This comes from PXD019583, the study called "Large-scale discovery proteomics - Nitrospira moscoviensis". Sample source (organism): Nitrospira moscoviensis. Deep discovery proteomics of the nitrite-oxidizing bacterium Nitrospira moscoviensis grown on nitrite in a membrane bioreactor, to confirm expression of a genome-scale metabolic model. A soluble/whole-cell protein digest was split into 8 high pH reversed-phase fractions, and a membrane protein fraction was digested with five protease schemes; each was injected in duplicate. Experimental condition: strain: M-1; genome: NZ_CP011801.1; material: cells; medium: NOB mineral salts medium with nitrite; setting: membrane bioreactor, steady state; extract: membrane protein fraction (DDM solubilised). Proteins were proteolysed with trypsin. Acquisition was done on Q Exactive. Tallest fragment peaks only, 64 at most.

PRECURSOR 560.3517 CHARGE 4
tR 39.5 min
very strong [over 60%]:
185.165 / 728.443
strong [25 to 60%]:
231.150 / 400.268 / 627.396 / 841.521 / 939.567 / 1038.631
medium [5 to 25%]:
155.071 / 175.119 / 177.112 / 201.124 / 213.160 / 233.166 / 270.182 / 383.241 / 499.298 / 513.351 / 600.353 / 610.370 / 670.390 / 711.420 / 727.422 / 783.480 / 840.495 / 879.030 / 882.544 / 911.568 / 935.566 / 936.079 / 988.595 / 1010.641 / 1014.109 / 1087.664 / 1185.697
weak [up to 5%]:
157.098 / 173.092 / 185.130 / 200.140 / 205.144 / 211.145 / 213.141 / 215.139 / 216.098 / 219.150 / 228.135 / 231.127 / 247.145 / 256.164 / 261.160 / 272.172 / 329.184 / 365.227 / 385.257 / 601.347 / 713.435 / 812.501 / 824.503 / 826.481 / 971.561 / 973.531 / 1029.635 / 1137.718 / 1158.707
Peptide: LVGVISVRDLVVFLTNLPRK
P(correct): 0.98
Mods: none
Molecular formula: C104H180N28O26
Theoretical neutral mass: 2237.3624 Da
Mass error: +6.8 ppm
Intensity explained: 64%
Backbone bonds with an ion: 12 of 19
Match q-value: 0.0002
Protein match: CBS domain-containing protein (NITMOv2_1775, A0A0K2GB69)
Residues: 111-130
Assigned peaks:
* 157.098 = internal VG
* 185.165 = a2
* 200.140 = internal NL-CO
* 201.124 = internal IS
* 211.145 = internal LP
* 213.160 = b2
* 215.139 = internal LT
* 216.098 = internal TN
* 219.150 = internal VF-CO
* 228.135 = internal NL
* 233.166 = internal FL-CO
* 247.145 = internal VF
* 256.164 = internal VGV
* 261.160 = internal FL
* 270.182 = b3
* 329.184 = internal LTN
* 383.241 = y3-NH3
* 400.268 = y3
* 513.351 = y4
* 610.370 = y5-NH3
* 627.396 = y5
* 711.420 = y6-NH3
* 728.443 = y6
* 824.503 = y7-NH3
* 841.521 = y7
* 879.030 = y15 2+
* 911.568 = a9
* 935.566 = y16 2+
* 939.567 = b9
* 971.561 = y8-NH3
* 988.595 = y8
* 1087.664 = y9